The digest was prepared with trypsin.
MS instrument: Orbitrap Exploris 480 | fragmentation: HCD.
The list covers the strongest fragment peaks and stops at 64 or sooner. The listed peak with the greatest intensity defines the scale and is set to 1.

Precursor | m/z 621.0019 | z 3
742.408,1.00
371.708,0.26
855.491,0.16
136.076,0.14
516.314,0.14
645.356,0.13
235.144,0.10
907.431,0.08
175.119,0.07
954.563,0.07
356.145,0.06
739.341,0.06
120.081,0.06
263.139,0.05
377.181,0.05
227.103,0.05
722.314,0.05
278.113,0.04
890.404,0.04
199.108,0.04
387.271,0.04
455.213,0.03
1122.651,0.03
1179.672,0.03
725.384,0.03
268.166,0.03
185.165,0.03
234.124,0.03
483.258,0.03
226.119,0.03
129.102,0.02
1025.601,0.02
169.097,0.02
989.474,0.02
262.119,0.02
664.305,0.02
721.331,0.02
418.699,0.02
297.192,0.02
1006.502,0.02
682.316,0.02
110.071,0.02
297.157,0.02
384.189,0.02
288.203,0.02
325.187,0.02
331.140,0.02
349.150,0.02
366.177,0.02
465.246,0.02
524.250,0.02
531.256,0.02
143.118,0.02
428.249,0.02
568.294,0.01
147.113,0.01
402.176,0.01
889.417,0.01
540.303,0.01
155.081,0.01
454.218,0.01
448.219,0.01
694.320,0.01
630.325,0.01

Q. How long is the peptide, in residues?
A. Length: 17 residues.

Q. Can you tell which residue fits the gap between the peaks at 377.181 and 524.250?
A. The residue mass of phenylalanine (F) is 147.068, which matches the gap of 147.069.

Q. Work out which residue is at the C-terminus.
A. R (arginine).

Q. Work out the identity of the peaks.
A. 175.119 y1 +R, 288.203 y2 +L, 387.271 y3 +V, 516.314 y4 +E, 645.356 y5 +E, 742.408 y6 +P, 371.708 y6++, 855.491 y7 +L, 428.249 y7++, 954.563 y8 +V, 1025.601 y9 +A, 1122.651 y10 +P, 1179.672 y11 +G, 263.139 b2 +VY, 377.181 b3 +N, 524.250 b4 +F, 682.316 b6 +SA, 739.341 b7 +G, 907.431 b9 +PA, 1006.502 b10 +V, 725.384 y6-NH3, 664.305 b6-H2O, 721.331 b7-H2O, 722.314 b7-NH3, 889.417 b9-H2O, 890.404 b9-NH3, 989.474 b10-NH3, 235.144 a2, 155.081 int(GP), 169.097 int(PA), 199.108 int(PE-CO), 226.119 int(AGP), 227.103 int(PE), 234.124 int(NF-CO), 262.119 int(NF), 268.166 int(PAV), 278.113 int(YN), 297.157 int(AGPA), 325.187 int(GPAV), 331.140 int(NFS-H2O), 349.150 int(NFS), 356.145 int(PEE), 455.213 int(PEEV), 568.294 int(PEEVL), 120.081 imm F, 136.076 imm Y

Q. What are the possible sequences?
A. VYNFSAGPAVLPEEVLR
Confidence in the match: confident, 99%

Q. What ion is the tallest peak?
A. At m/z 742.408 the ion is y6, which denotes the last 6 residues (PEEVLR), charge 1+.